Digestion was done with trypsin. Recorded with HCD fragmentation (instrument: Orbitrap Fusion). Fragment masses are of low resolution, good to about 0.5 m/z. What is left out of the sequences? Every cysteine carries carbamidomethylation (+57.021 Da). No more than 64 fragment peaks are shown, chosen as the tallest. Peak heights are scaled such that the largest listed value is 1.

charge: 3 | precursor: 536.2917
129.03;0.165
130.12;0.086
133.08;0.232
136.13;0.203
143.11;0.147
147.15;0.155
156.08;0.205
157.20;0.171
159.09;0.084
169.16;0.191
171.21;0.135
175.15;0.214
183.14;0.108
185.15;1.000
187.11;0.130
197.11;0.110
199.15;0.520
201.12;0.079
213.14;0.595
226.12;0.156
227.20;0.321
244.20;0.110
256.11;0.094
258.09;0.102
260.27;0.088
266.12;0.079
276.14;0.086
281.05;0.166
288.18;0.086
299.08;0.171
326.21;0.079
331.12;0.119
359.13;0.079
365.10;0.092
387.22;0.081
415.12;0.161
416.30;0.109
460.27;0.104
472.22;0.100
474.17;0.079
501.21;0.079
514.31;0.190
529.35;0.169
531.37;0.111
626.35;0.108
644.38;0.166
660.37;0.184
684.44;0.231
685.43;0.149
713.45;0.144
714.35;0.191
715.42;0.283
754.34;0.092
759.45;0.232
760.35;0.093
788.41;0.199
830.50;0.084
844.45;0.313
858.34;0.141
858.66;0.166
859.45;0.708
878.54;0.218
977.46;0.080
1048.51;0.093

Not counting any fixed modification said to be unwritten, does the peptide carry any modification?
Negative.

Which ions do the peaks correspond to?
175.15 → y_1
288.18 → y_2
201.12 → y_3(2+)
529.35 → y_4
644.38 → y_5
715.42 → y_6
878.54 → y_7
977.46 → y_8
1048.51 → y_9
754.34 → y_13(2+)
197.11 → b_2
660.37 → b_12(2+)
626.35 → y_5-H2O
276.14 → b_3-H2O
169.16 → a_2
266.12 → a_3
136.13 → imm(Y)

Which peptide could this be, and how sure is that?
{"VPPQHAVYADQLLR": "secure"}

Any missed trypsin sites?
It has none.

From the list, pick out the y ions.
y1, y2, y3, y4, y5, y6, y7, y8, y9 and y13.